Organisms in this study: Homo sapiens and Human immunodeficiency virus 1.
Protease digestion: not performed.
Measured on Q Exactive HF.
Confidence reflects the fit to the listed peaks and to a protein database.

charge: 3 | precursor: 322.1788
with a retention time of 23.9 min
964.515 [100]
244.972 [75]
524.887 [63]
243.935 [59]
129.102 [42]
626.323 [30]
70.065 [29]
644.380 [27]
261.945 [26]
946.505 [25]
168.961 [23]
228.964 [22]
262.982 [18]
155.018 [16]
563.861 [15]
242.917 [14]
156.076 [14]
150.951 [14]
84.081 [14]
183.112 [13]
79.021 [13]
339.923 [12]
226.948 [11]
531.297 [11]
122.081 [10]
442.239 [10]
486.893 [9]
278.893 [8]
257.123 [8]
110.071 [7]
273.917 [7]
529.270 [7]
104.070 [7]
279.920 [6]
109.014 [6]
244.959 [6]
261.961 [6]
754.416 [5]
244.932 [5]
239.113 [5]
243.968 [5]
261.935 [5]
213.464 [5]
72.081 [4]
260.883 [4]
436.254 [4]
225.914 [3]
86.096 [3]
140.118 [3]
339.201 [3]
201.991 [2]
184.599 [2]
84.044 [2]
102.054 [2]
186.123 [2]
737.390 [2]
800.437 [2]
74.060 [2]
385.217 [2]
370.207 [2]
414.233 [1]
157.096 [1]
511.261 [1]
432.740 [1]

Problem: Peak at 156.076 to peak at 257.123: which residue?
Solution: Between the peaks lies a gap of 101.047, matching threonine (T), for which the residue mass is 101.048.

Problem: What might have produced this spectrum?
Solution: [Gln->pyro-Glu]-QVKPSGKTH
Estimated probability: 0.99

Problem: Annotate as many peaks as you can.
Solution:
- 964.515: precursor
- 626.323: y6
- 70.065: imm. P
- 156.076: y1
- 84.081: imm. K-NH3
- 183.112: a2
- 442.239: y4
- 257.123: y2
- 110.071: imm. H
- 529.270: y5
- 754.416: y7
- 239.113: y2-H2O
- 72.081: imm. V
- 436.254: b4
- 339.201: b3
- 184.599: y3-NH3++
- 84.044: a1
- 737.390: y7-NH3
- 74.060: imm. T
- 385.217: y3
- 511.261: y5-H2O

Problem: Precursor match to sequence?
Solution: Error in ppm: +0.8 (calculated m/z 322.1785).